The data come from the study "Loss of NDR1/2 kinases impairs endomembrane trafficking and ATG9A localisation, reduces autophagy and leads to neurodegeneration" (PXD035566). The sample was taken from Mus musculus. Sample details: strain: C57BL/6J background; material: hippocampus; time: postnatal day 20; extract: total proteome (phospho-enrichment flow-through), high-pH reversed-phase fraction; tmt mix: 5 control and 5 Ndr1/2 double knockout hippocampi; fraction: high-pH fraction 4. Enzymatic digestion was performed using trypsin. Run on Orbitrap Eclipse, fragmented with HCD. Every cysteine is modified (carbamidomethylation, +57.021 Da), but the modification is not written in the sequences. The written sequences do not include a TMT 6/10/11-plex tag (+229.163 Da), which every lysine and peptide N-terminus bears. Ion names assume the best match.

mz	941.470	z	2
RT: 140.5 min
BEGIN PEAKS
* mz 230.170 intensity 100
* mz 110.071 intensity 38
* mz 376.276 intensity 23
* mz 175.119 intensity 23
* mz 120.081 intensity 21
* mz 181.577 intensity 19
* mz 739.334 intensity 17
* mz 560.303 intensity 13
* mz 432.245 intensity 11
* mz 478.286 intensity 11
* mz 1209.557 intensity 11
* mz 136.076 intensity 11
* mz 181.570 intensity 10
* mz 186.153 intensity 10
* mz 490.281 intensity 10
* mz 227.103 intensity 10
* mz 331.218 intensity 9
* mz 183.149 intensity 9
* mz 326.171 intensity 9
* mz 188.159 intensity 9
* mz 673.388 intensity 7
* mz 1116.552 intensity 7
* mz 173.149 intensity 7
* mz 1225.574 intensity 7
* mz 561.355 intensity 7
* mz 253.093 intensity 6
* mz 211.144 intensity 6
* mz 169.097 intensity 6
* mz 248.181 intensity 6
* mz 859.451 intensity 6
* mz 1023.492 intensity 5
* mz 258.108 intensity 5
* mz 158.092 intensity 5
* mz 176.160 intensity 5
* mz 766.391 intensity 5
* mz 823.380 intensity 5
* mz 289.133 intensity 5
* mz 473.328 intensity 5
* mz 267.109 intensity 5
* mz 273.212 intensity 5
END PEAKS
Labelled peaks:
y(1): 175.119
y(4): 490.281
y(6): 766.391
y(8): 1023.492
y(10): 1209.557
b(1): 432.245
b(2): 560.303
b(3): 673.388
b(5): 859.451
b(7): 1116.552
y(1)-NH3: 158.092
y(2)-NH3: 289.133
immonium F: 120.081
whole tag: 230.170
ID: W(ox)QIGEQEFEALMR, probability 90%
Calculated mass: 1880.9294 Da
Intensity explained: 47%
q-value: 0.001
Protein match: Alpha-adducin (Add1, Q9QYC0)
Organism: Mus musculus
Observed mass: 1880.925 Da